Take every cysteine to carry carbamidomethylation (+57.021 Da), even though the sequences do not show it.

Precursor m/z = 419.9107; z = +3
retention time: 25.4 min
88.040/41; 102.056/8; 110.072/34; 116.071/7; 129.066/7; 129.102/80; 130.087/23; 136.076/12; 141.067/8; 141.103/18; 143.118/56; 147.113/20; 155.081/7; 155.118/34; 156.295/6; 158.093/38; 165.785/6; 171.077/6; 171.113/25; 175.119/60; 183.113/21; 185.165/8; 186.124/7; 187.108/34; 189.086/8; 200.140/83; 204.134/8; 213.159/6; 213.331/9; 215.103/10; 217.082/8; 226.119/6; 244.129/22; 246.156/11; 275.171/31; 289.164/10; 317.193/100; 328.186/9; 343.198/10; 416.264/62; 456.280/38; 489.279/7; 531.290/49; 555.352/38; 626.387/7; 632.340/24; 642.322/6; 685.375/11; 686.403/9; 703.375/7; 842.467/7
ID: KDVLVATDVAAR
ID confidence: 0.99
Mods: none; Chemical formula: C54H96N16O18; Mass error: +1.1 ppm; Matched intensity: 59%; Bond coverage: 10 of 11; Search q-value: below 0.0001
Ions assigned:
imm. D: 88.040
VA-CO internal: 143.118
y1-NH3: 158.093
VA internal: 171.113
y1: 175.119
VL-CO internal: 185.165
DV-CO internal: 187.108
TD-CO internal: 189.086
VL internal: 213.159
DV internal: 215.103
TD internal: 217.082
b2-H2O: 226.119
b2: 244.129
y2: 246.156
y3: 317.193
DVL internal: 328.186
b3: 343.198
y4: 416.264
b4: 456.280
y5: 531.290
b5: 555.352
b6: 626.387
y6: 632.340
y7: 703.375
b8: 842.467

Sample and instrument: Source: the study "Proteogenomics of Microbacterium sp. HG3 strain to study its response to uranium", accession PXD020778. The analysed material came from Microbacterium sp. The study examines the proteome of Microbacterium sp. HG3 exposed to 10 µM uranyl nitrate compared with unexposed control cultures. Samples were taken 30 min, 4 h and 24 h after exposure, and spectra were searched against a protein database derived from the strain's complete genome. The sample: strain: HG3. The digesting enzyme was trypsin. The experiment used Q Exactive HF as its mass spectrometer.